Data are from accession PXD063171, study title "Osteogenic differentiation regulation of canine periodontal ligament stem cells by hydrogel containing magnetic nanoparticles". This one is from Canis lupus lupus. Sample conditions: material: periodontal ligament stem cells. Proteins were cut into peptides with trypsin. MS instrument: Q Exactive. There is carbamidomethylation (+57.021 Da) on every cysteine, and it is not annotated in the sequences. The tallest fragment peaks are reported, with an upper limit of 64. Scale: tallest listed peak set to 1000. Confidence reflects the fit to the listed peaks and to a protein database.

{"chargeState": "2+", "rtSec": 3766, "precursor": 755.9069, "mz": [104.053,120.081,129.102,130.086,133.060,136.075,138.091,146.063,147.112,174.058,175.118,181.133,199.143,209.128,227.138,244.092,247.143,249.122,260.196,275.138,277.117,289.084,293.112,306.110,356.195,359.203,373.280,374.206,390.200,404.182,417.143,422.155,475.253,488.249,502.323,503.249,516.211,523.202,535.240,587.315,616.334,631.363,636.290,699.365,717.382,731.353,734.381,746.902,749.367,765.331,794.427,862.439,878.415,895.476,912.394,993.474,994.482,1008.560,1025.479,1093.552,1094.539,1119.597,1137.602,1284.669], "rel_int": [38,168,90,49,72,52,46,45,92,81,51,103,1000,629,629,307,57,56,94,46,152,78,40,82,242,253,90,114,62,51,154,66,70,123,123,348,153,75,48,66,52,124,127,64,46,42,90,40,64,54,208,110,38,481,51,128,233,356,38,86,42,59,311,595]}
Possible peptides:
  [+26.0157]-VTFELTYEELLK [85%]
Mods: an acetaldehyde adduct on the N-terminus
Matched intensity: 71%
Cleavages seen: 10 of 11
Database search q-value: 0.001
From protein: Inter-alpha-trypsin inhibitor heavy chain H3 (ITIH3, A0A8P0SJ97)
Protein positions: 150-161
Neutral mass: 1509.799 Da
Marked peaks:
| m/z | ion |
|---|---|
| 120.081 | F immonium |
| 129.102 | y1-H2O |
| 130.086 | y1-NH3 |
| 136.075 | Y immonium |
| 147.112 | y1 |
| 199.143 | a2 |
| 209.128 | b2-H2O |
| 227.138 | b2 |
| 249.122 | int TF |
| 260.196 | y2 |
| 277.117 | int FE |
| 293.112 | int YE |
| 356.195 | b3-H2O |
| 373.280 | y3 |
| 374.206 | b3 |
| 390.200 | int FEL |
| 422.155 | int YEE |
| 475.253 | a4 |
| 502.323 | y4 |
| 503.249 | b4 |
| 523.202 | int TYEE |
| 535.240 | int YEEL |
| 616.334 | b5 |
| 631.363 | y5 |
| 699.365 | b6-H2O |
| 717.382 | b6 |
| 746.902 | prec-H2O^2 |
| 794.427 | y6 |
| 862.439 | b7-H2O |
| 895.476 | y7 |
| 1008.560 | y8 |
| 1119.597 | y9-H2O |
| 1137.602 | y9 |
| 1284.669 | y10 |